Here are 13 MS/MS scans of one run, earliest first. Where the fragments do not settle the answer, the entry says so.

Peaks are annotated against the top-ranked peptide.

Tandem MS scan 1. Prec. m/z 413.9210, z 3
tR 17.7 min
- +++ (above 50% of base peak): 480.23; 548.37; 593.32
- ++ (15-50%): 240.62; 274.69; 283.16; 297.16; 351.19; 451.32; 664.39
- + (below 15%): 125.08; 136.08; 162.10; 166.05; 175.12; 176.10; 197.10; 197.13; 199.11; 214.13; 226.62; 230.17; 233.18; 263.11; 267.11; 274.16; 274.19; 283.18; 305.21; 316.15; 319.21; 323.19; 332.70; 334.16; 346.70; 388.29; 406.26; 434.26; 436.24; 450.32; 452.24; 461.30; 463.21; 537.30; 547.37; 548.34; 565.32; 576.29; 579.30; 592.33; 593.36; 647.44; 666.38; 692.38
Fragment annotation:
176.10: b3++
197.10: b2-NH3
197.13: internal-VP
214.13: b2
240.62: b4++
267.11: internal-HE
274.69: y2++
297.16: b5++
305.21: whole tag
323.19: a3
334.16: b3-NH3
346.70: b6++
351.19: b3
451.32: y1
452.24: a4
463.21: b4-NH3
480.23: b4
548.37: y2
565.32: a5
576.29: b5-NH3
593.32: b5
647.44: y3
664.39: a6
692.38: b6
Assignment: GRHEIVPK[TMTpro] 0.99
PTMs: a TMTpro tag on K8; Share of listed intensity explained: 80%; Protein's organism: Mus musculus; Stretches of unproven order: G1-R2

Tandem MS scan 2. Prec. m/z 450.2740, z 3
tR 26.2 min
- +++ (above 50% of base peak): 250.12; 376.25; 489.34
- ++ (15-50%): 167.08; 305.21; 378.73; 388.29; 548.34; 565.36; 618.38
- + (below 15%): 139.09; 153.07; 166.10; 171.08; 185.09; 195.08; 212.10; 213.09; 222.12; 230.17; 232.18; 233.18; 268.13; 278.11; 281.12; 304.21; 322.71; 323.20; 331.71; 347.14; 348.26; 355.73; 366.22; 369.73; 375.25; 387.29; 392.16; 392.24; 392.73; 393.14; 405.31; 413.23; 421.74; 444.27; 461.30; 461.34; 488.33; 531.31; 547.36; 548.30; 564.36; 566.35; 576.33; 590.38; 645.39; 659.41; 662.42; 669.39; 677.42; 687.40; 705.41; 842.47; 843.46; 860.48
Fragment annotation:
139.09: internal-S[Dehydrated]P-CO
167.08: internal-S[Dehydrated]P
212.10: internal-PN
281.12: internal-S[Dehydrated]PN
305.21: whole tag
323.20: y3-NH3++
331.71: y3++
348.26: a1
366.22: y4++
376.25: b1
421.74: y5-H2O++
444.27: parent-H2O+++
461.34: a2
489.34: b2
548.34: y2-NH3
565.36: y2
590.38: a3
618.38: b3
645.39: y3-NH3
659.41: a4
662.42: y3
669.39: b4-H2O
687.40: b4
842.47: y5-H2O
843.46: y5-NH3
860.48: y5
Assignment: [TMTpro]-AIES[Dehydrated]PNK[TMTpro] 0.90
PTMs: a TMTpro tag on the N-terminus, dehydration on S4 and a TMTpro tag on K7; Share of listed intensity explained: 60%; Protein's organism: Mus musculus; Stretches of unproven order: N6-K7

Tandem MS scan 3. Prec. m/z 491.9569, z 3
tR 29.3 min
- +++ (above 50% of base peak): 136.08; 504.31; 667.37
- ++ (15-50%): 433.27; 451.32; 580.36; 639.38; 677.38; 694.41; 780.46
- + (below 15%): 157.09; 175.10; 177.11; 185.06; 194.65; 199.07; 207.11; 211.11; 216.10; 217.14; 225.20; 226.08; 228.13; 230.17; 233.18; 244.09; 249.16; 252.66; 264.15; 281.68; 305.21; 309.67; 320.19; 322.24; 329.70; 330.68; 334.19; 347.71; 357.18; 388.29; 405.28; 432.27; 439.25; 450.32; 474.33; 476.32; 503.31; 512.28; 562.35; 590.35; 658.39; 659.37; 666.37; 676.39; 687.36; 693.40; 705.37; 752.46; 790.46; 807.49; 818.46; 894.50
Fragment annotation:
136.08: imm(Y)
216.10: internal-NE-CO
226.08: internal-NE-H2O
228.13: internal-IN
244.09: internal-NE
281.68: y2-H2O++
305.21: whole tag
347.71: y3++
357.18: internal-INE
405.28: a1
433.27: b1
451.32: y1
476.32: a2
504.31: b2
562.35: y2-H2O
580.36: y2
639.38: a3
667.37: b3
676.39: y3-H2O
677.38: y3-NH3
694.41: y3
752.46: a4
780.46: b4
790.46: y4-NH3
807.49: y4
894.50: b5
Assignment: [TMTpro]-QAYINEK[TMTpro] 0.99
PTMs: a TMTpro tag on the N-terminus and a TMTpro tag on K7; Share of listed intensity explained: 87%; Protein's organism: Mus musculus; Stretches of unproven order: none

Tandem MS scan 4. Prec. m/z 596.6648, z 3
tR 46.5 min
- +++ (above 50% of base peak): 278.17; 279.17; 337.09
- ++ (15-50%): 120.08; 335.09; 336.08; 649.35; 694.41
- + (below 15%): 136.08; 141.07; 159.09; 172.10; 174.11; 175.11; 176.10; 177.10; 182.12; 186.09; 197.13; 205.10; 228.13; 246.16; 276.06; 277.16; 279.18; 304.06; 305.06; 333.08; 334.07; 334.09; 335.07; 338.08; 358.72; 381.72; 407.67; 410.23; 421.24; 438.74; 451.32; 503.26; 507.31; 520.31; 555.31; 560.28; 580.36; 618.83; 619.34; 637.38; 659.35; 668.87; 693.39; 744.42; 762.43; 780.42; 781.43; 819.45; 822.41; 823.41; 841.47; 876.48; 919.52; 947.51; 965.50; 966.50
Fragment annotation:
120.08: imm(F)
186.09: internal-GGA
228.13: internal-IGG
421.24: y5++
451.32: y1
520.31: b3
580.36: y2
637.38: y3
649.35: b4
694.41: y4
744.42: b5-H2O
762.43: b5
819.45: b6
841.47: y5
876.48: b7
919.52: a8
947.51: b8
Assignment: [TMTpro]-SGAEIGGAFGGEK[TMTpro] 0.99
PTMs: a TMTpro tag on the N-terminus and a TMTpro tag on K13; Share of listed intensity explained: 23%; Protein's organism: Mus musculus; Stretches of unproven order: S1-A3

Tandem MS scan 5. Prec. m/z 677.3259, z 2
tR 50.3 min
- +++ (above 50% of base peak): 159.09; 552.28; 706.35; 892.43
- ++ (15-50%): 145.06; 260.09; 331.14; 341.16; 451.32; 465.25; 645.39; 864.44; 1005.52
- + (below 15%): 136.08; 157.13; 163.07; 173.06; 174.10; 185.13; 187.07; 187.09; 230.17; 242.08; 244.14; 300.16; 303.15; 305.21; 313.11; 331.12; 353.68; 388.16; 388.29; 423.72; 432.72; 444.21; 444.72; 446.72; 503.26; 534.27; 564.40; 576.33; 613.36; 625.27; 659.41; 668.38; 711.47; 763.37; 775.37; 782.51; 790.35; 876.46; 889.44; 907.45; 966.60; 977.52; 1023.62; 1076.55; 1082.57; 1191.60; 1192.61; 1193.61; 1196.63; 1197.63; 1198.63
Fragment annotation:
145.06: y2-H2O
157.13: internal-LA-CO
159.09: imm(W)
163.07: y2
173.06: internal-DG
185.13: internal-LA
187.07: internal-AD
260.09: y3-H2O
300.16: internal-LAD
305.21: whole tag
331.12: y4-H2O
341.16: internal-PGW
444.21: y5-H2O
465.25: b1
534.27: b2-H2O
552.28: b2
706.35: b4
864.44: a5
892.43: b5
977.52: a6
1005.52: b6
1076.55: b7
Assignment: [TMTpro]-C[Carbamidomethyl]SPGWLADGS 0.99
PTMs: a TMTpro tag on the N-terminus and carbamidomethylation on C1; Share of listed intensity explained: 58%; Protein's organism: Mus musculus; Stretches of unproven order: P3-G4, G9-S10

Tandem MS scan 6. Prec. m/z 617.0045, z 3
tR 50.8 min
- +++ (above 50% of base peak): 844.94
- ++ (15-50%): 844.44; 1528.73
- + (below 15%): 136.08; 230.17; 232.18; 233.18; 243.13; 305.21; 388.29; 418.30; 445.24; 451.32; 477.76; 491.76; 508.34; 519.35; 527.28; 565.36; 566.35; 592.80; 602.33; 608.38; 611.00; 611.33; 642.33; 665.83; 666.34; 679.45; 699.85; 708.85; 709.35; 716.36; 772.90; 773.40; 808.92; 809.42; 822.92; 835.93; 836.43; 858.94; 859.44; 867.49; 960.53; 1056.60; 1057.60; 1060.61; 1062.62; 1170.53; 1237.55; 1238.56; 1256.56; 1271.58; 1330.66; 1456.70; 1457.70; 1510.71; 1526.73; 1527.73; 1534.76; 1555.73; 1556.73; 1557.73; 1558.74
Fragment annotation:
305.21: whole tag
418.30: b1
451.32: y1
519.35: b2
566.35: y2
611.00: parent-H2O+++
611.33: parent-NH3+++
665.83: y9++
666.34: y9++ isotope
716.36: y10++
867.49: y5
1330.66: y9
Assignment: [TMTpro]-LTPSQEAMVDK[TMTpro] with a sodium ion in place of a proton (+21.982 Da); the site is not settled 0.40

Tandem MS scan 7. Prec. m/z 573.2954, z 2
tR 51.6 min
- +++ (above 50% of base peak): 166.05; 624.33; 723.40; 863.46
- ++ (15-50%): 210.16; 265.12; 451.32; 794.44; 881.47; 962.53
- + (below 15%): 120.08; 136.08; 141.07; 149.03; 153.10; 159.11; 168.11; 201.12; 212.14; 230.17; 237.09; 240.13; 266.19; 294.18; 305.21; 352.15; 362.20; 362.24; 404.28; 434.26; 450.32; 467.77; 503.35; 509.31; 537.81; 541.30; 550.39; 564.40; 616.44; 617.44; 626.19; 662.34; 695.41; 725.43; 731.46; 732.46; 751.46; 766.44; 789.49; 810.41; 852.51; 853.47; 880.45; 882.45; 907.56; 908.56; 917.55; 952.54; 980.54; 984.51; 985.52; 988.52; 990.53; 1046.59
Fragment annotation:
120.08: imm(F)
166.05: y1
201.12: y2-CH4SO
265.12: y2
305.21: whole tag
352.15: y3
362.24: b1
509.31: b2
541.30: parent-CH4SO++
624.33: b3
695.41: a4
723.40: b4
766.44: a5
794.44: b5
853.47: a6
863.46: b6-H2O
881.47: b6
952.54: a7
962.53: b7-H2O
980.54: b7
Assignment: [TMTpro]-GFDVASVM[Oxidation] 0.99
PTMs: a TMTpro tag on the N-terminus and oxidation on M8; Share of listed intensity explained: 66%; Protein's organism: Mus musculus; Stretches of unproven order: none

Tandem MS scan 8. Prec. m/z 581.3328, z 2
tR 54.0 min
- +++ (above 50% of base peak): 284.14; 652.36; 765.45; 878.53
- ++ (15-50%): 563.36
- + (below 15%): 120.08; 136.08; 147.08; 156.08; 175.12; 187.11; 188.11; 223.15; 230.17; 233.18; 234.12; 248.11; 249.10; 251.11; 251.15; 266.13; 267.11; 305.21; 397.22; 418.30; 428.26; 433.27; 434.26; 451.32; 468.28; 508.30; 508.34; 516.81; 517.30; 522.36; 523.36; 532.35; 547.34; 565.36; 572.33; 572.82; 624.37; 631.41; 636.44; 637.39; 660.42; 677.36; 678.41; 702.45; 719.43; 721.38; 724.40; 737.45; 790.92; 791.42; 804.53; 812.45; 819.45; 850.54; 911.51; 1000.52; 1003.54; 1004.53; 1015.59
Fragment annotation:
120.08: imm(F)
147.08: y1
223.15: internal-LH-CO
251.15: internal-LH
266.13: y2-H2O
267.11: y2-NH3
284.14: y2
305.21: whole tag
397.22: y3
434.26: b1
508.30: b6++
572.33: parent-H2O++
572.82: parent-NH3++
624.37: a3
652.36: b3
737.45: a4
765.45: b4
850.54: a5
878.53: b5
1015.59: b6
Assignment: [TMTpro]-EFAILHQ 0.90
PTMs: a TMTpro tag on the N-terminus; Share of listed intensity explained: 66%; Protein's organism: Mus musculus; Stretches of unproven order: F2-A3

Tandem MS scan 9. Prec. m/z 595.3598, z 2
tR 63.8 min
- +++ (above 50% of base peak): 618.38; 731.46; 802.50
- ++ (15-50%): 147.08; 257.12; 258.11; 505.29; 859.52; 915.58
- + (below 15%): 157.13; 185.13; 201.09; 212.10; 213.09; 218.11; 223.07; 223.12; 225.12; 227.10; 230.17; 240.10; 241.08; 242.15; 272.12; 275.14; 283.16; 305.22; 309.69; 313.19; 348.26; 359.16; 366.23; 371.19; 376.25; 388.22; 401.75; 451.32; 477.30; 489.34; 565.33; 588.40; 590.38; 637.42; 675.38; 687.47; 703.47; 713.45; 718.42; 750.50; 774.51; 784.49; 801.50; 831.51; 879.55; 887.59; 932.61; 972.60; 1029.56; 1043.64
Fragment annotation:
147.08: y1
157.13: internal-LA-CO
185.13: internal-LA
242.15: internal-LQ
257.12: y2-H2O
258.11: y2-NH3
275.14: y2
305.22: whole tag
313.19: internal-ALQ
348.26: a1
371.19: y3-NH3
376.25: b1
388.22: y3
477.30: a2
505.29: b2
590.38: a3
618.38: b3
703.47: a4
713.45: b4-H2O
731.46: b4
774.51: a5
784.49: b5-H2O
802.50: b5
887.59: a6
915.58: b6
1043.64: b7
Assignment: [TMTpro]-AEILALQQ 0.99
PTMs: a TMTpro tag on the N-terminus; Share of listed intensity explained: 75%; Protein's organism: Mus musculus; Stretches of unproven order: none

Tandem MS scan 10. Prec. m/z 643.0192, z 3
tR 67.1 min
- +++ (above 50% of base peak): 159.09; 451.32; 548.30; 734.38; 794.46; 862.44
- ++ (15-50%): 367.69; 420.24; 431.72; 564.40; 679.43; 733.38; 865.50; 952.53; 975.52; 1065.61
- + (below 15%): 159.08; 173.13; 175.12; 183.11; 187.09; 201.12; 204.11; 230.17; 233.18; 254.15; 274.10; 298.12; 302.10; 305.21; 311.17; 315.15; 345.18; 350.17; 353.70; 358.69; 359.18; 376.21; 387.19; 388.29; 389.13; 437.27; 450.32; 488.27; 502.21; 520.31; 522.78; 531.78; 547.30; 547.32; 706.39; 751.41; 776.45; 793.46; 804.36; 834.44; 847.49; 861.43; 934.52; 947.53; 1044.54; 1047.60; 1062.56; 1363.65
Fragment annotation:
159.08: internal-SA
159.09: imm(W)
173.13: internal-LS-CO
183.11: internal-LS-H2O
201.12: internal-LS
274.10: internal-SAD
302.10: internal-ADD
305.21: whole tag
315.15: internal-QW
387.19: internal-LSAD
389.13: internal-SADD
420.24: b1
451.32: y1
520.31: a2
548.30: b2
564.40: y2
679.43: y3
706.39: a3
734.38: b3
776.45: y4-H2O
794.46: y4
834.44: a4
847.49: y5-H2O
862.44: b4
865.50: y5
934.52: y6-H2O
947.53: a5
952.53: y6
975.52: b5
1044.54: b6-H2O
1047.60: y7-H2O
1062.56: b6
1065.61: y7
1363.65: b9
Assignment: [TMTpro]-N[Deamidated]QWQLSADDLK[TMTpro] 0.99
PTMs: a TMTpro tag on the N-terminus, deamidation on N1 and a TMTpro tag on K11; Share of listed intensity explained: 80%; Protein's organism: Mus musculus; Stretches of unproven order: none

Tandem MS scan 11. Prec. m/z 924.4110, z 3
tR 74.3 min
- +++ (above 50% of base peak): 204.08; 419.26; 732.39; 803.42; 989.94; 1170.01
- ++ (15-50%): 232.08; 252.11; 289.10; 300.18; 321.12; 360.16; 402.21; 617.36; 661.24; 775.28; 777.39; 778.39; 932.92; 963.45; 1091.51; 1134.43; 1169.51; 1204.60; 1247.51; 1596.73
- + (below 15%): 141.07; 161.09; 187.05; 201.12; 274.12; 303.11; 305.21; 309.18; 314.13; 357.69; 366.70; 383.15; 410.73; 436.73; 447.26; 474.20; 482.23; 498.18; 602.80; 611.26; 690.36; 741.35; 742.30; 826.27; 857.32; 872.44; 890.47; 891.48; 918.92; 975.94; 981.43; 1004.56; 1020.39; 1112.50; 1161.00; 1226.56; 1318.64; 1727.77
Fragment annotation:
161.09: y2
204.08: internal-AC[Carbamidomethyl]-CO
232.08: internal-AC[Carbamidomethyl]
252.11: internal-HN
274.12: internal-IC[Carbamidomethyl]
289.10: internal-C[Carbamidomethyl]Q
303.11: y3-H2O
305.21: whole tag
314.13: internal-PTD
321.12: y3
360.16: internal-PFD
383.15: internal-MHN
419.26: b1
474.20: internal-NPFD
498.18: internal-DMHN
617.36: b3
732.39: b4
803.42: b5
932.92: b13++
963.45: b6
981.43: b14-NH3++
989.94: b14++
1091.51: b7
1161.00: b17-NH3++
1169.51: b17++
1170.01: b17++ isotope
1204.60: b8
1318.64: b9
1596.73: b11
1727.77: b12
Assignment: [TMTpro]-NPTDAC[Carbamidomethyl]QLNYDMHNPFDIC[Carbamidomethyl]AA 0.99
PTMs: a TMTpro tag on the N-terminus, carbamidomethylation on C6 and carbamidomethylation on C19; Share of listed intensity explained: 68%; Protein's organism: Mus musculus; Stretches of unproven order: P2-T3, Y10-D11, P15-D17

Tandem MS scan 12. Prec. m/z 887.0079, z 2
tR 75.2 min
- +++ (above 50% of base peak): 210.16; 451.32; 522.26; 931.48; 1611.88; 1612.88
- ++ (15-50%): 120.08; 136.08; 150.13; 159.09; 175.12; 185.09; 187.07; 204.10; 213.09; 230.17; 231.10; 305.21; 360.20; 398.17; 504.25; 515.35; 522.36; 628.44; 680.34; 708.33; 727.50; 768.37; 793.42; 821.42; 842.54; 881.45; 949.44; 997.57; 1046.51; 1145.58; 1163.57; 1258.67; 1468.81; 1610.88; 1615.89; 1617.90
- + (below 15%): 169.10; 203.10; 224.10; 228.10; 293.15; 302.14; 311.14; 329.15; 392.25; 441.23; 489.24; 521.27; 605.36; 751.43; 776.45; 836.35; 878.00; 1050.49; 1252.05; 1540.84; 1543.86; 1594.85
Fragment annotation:
175.12: y1
305.21: whole tag
360.20: y3
489.24: y4
515.35: b2
628.44: b3
727.50: b4
842.54: b5
878.00: parent-H2O++
931.48: y8
1046.51: y9
1145.58: y10
1258.67: y11
Assignment: [TMTpro]-PLLVDLTVEEGQR 0.99
PTMs: a TMTpro tag on the N-terminus; Share of listed intensity explained: 21%; Stretches of unproven order: P1-L2, L6-E9, G11-Q12

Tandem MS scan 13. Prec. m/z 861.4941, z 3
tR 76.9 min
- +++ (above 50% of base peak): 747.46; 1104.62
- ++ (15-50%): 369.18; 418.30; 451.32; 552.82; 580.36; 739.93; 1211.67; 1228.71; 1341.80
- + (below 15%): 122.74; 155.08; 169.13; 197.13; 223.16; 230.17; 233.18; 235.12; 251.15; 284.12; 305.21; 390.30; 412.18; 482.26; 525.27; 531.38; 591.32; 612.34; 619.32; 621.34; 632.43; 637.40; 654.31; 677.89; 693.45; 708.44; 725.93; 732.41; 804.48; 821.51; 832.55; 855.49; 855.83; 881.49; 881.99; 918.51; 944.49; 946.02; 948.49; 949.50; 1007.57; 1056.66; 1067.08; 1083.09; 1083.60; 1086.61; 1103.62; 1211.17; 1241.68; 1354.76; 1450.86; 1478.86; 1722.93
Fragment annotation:
155.08: internal-PG
169.13: internal-PV-CO
197.13: internal-PV
223.16: internal-LH-CO
235.12: internal-HP
251.15: internal-LH
284.12: internal-PGE
305.21: whole tag
369.18: internal-PVGD
390.30: a1
412.18: internal-PGEQ
418.30: b1
451.32: y1
482.26: internal-PVGDL
525.27: internal-PGEQL
531.38: b2
552.82: y7++
580.36: y2
612.34: y8-H2O++
619.32: internal-PVGDLH
621.34: y8++
632.43: b3
654.31: internal-PGEQLE
677.89: y9++
693.45: y3
739.93: b11++
747.46: b4
804.48: y4-NH3
821.51: y4
855.49: parent-H2O+++
855.83: parent-NH3+++
881.49: b14++
881.99: b14++ isotope
918.51: y14++
1007.57: y6
1056.66: b7
1083.09: y17++
1083.60: y17++ isotope
1086.61: y7-H2O
1104.62: y7
1228.71: b9
1241.68: y8
1341.80: b10
1354.76: y9
1450.86: a11
1478.86: b11
1722.93: y13
Assignment: [TMTpro]-LLTDIPVGDLHPGEQLEK[TMTpro] 0.99
PTMs: a TMTpro tag on the N-terminus and a TMTpro tag on K18; Share of listed intensity explained: 87%; Protein's organism: Mus musculus; Stretches of unproven order: P6-V7, G8-D9, G13-E14

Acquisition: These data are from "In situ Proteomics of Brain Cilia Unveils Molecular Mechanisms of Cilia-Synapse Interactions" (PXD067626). Sample organism: Mus musculus. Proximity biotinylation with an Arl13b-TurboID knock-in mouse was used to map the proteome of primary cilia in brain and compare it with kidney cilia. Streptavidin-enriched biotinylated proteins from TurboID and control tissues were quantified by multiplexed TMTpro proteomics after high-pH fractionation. Sample details: extract: streptavidin-enriched biotinylated proteins; fraction: fraction 5. The protein sample was treated with trypsin for digestion. Fragmentation used: HCD.